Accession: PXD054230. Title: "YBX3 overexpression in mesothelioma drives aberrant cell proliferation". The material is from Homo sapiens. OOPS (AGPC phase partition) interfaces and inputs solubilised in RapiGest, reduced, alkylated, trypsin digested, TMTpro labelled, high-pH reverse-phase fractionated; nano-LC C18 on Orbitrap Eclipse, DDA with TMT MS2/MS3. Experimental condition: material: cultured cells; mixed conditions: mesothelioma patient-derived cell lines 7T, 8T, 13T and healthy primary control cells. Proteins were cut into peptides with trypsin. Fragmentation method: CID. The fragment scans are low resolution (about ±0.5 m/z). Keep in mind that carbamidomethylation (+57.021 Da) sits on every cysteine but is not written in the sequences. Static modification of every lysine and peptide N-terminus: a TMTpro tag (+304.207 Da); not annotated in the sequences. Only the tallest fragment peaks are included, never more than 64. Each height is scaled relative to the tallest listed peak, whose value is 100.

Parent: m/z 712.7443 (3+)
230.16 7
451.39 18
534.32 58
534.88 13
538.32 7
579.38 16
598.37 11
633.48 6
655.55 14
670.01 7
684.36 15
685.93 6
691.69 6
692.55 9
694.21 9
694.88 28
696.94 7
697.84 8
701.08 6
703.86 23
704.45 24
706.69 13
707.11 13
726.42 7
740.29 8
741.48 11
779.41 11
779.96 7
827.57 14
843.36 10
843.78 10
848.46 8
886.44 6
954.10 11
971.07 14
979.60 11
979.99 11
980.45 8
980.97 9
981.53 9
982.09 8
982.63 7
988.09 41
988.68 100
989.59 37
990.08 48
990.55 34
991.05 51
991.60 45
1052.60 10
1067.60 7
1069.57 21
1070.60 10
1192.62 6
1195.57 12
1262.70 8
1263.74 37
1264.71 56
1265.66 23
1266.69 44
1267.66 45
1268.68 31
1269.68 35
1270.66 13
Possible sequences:
* SQKDQNTFQK	confident
Mods: only the fixed ones; Source protein: FAST kinase domain-containing protein 4 (TBRG4, Q969Z0); Residues: 444-453; Organism: Homo sapiens; Neutral mass: 2135.211 Da; Order not shown by the fragments: S1-D4
What each peak is: y1 451.39, b4++ 534.32, y2 579.38, b5++ 598.37, b6++ 655.55, b7-H2O++ 696.94, precursor-H2O+++ 707.11, y3 726.42, b8++ 779.41, y4 827.57, b9++ 843.36, y6-NH3 1052.60, b4 1067.60, y6 1069.57, y6 isotope 1070.60, b5 1195.57